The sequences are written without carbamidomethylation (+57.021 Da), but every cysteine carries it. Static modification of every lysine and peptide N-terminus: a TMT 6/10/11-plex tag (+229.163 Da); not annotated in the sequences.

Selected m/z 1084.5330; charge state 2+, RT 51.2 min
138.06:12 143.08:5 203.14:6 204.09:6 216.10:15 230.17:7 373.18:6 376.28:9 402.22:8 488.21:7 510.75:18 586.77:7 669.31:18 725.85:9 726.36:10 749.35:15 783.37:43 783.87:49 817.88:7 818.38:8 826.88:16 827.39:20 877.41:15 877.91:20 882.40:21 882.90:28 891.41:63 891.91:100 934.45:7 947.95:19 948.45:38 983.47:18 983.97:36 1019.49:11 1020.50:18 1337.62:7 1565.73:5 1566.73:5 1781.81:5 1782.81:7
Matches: {"GDRAEFDTSEIDSEIAAL": "almost certain"}
Formula: C89[13C]4H147N22[15N]O36; Calculated mass: 2167.0484 Da; Intensity explained: 80%; Protein match: Mannose-binding protein C (Mbl2, P41317); Position in protein: 94-111; Neutral mass: 2167.051 Da
Labelled peaks:
internal-AA	143.08
y2	203.14
whole tag	230.17
b2	402.22
b10^2	669.31
b11^2	725.85
b11^2+i	726.36
b12^2	783.37
b12^2+i	783.87
b13-18^2	817.88
b13-18^2+i	818.38
b13^2	826.88
b13^2+i	827.39
b14-18^2	882.40
b14-18^2+i	882.90
b14^2	891.41
b14^2+i	891.91
b15^2	947.95
b15^2+i	948.45
b16^2	983.47
b16^2+i	983.97
b7	1020.50
b10	1337.62
b12	1565.73
b12+i	1566.73
b14	1781.81
b14+i	1782.81

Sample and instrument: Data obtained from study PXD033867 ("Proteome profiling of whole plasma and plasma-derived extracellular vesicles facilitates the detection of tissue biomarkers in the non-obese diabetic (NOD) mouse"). Sample source (organism): Mus musculus. Experimental condition: strain: NOD; fraction: HiRIEF fraction 01. Proteolytic enzyme: trypsin. Measured on Q Exactive HF (HCD).